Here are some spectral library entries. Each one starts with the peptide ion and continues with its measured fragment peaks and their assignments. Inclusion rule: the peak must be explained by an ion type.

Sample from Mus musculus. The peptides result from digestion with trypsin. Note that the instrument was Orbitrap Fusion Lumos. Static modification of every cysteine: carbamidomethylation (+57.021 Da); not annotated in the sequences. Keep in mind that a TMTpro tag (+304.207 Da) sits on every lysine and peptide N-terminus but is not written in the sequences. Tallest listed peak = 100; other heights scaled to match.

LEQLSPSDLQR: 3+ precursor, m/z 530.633
175.1186	17	y1
305.2139	42	whole tag
390.3030	26	a1
416.2607	16	y3
418.2977	100	b1
547.3398	40	b2
618.3191	15	y5
647.4024	6	a3
675.3983	35	b3
715.3716	37	y6
802.4028	13	y7
Probability correct: 99%

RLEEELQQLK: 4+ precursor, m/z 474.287
231.1610	2	b1++
305.2139	10	whole tag
451.3192	72	y1
557.3720	4	b2-NH3
564.4030	16	y2
675.4350	5	y3-NH3
675.4468	3	a3
686.4138	7	b3-NH3
703.4410	10	b3
804.4884	18	a4
815.4557	5	b4-NH3
832.4833	25	b4
933.5302	68	a5
943.5157	3	b5-H2O
944.4973	5	b5-NH3
961.5257	100	b5
1046.6145	29	a6
1074.6100	23	b6
1174.6729	10	a7
1202.6675	19	b7
1330.7260	2	b8
Probability correct: 99%